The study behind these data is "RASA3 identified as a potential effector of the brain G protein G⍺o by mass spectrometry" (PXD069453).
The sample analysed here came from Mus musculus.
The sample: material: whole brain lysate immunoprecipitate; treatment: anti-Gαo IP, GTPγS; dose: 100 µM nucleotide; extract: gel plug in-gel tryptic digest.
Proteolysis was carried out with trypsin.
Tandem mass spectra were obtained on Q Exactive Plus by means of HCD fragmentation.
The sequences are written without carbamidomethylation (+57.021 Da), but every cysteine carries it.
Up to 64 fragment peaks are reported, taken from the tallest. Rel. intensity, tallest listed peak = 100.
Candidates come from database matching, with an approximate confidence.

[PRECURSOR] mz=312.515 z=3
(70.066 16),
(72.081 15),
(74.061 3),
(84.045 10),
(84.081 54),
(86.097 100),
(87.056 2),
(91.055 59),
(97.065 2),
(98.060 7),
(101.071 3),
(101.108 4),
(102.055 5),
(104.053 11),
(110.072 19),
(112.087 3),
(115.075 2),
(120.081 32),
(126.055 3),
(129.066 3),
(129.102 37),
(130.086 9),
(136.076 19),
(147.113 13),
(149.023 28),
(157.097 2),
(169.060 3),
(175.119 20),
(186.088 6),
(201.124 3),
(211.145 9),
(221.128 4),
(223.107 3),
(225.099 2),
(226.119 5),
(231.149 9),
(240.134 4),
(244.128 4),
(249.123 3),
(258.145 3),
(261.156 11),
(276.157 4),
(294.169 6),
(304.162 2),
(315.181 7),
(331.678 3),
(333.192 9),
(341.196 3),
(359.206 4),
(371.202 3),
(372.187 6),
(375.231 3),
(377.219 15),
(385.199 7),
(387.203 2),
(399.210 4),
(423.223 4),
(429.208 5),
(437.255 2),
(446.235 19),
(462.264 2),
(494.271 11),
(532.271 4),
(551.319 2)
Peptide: KTFLGQNK - highly likely
Modifications: none | Calculated mass: 934.5236 Da | Bonds covered: 4 of 7 | Protein: Protein RUFY3 (Rufy3, Q9D394) | Location: 120-127 | Neutral mass: 934.523 Da | Order not fixed by the main ion series: K1-F3, G5-Q6
Peak labels:
86.097,imm. L/I
84.081,imm. K-NH3
129.102,y1-H2O
120.081,imm. F
446.235,y4
377.219,b3
147.113,y1
261.156,y2
84.045,imm. Q-NH3
130.086,y1-NH3
372.187,y3-NH3
429.208,y4-NH3
101.108,a1
359.206,b3-H2O
244.128,y2-NH3
74.061,y1++
371.202,y3-H2O
101.071,imm. Q
87.056,imm. N